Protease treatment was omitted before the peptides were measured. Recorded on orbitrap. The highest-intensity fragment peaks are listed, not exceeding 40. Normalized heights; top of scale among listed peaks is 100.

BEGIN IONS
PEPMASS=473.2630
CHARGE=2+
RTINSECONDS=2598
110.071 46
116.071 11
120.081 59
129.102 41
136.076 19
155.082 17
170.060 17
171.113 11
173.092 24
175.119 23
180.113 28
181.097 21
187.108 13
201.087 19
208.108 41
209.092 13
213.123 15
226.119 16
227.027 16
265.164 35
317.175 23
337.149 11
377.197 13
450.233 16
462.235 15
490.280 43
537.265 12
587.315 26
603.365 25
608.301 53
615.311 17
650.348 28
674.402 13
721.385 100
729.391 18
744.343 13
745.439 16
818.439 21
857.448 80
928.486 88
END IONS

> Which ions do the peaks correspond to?
490.280 y4
603.365 y5
173.092 a2
175.119 y1
201.087 b2
745.439 y7
674.402 y6
377.197 y3

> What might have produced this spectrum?
EAAAILMAR
Conf.: 99%